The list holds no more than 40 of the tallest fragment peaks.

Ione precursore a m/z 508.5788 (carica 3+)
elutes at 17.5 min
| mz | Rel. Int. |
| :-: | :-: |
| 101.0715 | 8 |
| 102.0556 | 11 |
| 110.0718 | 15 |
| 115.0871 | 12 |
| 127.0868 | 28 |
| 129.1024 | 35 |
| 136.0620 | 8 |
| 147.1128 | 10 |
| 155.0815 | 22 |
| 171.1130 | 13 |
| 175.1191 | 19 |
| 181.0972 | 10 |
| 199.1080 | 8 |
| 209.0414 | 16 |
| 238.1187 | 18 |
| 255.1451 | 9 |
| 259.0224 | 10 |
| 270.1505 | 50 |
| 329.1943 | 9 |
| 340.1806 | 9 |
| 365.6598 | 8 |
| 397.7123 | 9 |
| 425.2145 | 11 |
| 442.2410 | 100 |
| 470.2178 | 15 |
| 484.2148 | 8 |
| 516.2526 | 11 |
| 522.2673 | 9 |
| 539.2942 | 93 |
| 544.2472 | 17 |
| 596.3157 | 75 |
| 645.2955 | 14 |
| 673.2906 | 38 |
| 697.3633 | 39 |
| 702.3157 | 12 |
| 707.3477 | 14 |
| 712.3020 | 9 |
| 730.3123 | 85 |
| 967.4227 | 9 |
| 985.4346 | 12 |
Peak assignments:
y4	442.2410
y5	539.2942
b8	730.3123
y6	596.3157
y5++	270.1505
y7	697.3633
b7	673.2906
internal GP-CO	127.0868
internal GP	155.0815
y1	175.1191
b6	544.2472
a7	645.2955
internal PT-CO	171.1130
b11	985.4346
a8	702.3157
a6	516.2526
imm. E	102.0556
y4-NH3	425.2145
internal PT-H2O	181.0972
y2-NH3	255.1451
y3	329.1943
y7-H2O++	340.1806
y8++	397.7123
b8-H2O	712.3020
b11-H2O	967.4227
y5-NH3	522.2673
b8++	365.6598
internal PT	199.1080
b11-H2O++	484.2148
Putative peptide: SGDRGAEGPTGPP(+15.99)GPR - high
Modifications: oxidation on P13; Formula: C61H98N22O24; Calculated monoisotopic mass: 1522.7124 Da; Mass error: +1.4 ppm; Intensity explained: 82%; Cleavages seen: 9 of 15; Residues whose order the peaks leave open: S1-A6, G14-P15

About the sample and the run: Organism of origin: Macrostomum lignano. Recorded for this sample: strain: DV1. Proteins were cut into peptides with trypsin. Acquisition: HCD on Q Exactive.